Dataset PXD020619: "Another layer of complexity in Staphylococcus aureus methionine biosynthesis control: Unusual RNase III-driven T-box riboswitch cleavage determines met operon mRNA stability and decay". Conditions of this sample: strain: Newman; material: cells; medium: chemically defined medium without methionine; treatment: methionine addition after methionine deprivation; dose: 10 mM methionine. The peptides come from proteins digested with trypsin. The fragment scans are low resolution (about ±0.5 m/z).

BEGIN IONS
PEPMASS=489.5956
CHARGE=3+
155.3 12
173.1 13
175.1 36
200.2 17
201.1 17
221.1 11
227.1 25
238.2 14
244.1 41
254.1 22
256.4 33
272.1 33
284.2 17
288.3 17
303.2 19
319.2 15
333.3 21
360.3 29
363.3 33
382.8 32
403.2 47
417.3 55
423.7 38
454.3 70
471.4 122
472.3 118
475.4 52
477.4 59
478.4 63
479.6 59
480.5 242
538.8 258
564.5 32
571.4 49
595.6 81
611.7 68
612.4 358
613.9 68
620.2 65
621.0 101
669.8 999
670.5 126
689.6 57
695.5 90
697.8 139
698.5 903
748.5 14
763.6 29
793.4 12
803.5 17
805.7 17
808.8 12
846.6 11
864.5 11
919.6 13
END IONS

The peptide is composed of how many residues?
Peptide length = 13 residues.

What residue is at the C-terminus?
Lysine (K)

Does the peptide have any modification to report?
Yes: a heavy SILAC label on K8 and a heavy SILAC label on K13.

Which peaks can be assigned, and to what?
669.8 y11^2, 698.5 y12^2, 612.4 y10^2, 538.8 y9^2, 621.0 b6 or b11^2, 244.1 b3, 423.7 y7^2

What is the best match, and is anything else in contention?
AGDFTEEK[Label:13C(6)15N(2)]LELAK[Label:13C(6)15N(2)] (very strong)